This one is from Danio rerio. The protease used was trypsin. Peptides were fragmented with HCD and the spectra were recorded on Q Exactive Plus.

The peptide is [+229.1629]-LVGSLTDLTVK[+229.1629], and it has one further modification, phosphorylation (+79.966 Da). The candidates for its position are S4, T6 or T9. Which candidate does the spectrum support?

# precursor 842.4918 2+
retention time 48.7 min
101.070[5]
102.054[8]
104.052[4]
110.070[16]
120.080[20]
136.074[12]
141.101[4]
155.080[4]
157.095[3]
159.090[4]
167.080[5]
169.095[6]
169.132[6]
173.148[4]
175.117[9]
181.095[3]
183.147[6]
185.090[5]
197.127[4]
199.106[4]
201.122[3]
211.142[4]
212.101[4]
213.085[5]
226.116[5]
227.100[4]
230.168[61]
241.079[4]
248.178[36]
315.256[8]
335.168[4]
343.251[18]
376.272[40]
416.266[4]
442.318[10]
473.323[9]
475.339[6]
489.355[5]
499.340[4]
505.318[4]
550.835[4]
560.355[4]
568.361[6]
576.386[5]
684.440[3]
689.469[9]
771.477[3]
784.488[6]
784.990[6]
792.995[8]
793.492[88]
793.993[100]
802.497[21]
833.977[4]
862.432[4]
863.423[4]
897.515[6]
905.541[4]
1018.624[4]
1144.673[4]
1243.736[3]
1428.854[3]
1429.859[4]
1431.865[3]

Putting the modification on S4 matches y6 at 905.541 and y7 at 1018.624; putting it on T6 does not. The ions y3 at 576.386, y4 at 689.469 and y6 at 905.541 fit S4 and not T9. The position is S4, as in [+229.1629]-LVGS[+79.9663]LTDLTVK[+229.1629].

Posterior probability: 99%
Identified fragments: 376.272: y1; 475.339: y2; 576.386: y3; 689.469: y4; 905.541: y6; 1018.624: y7; 343.251: b1; 442.318: b2; 499.340: b3; 1144.673: y9-H3PO4; 1243.736: y10-H3PO4; 568.361: b4-H3PO4; 897.515: b7-H3PO4; 315.256: a1; 793.492: prec-H3PO4++; 230.168: whole tag; 793.993: prec-H3PO4++ isotope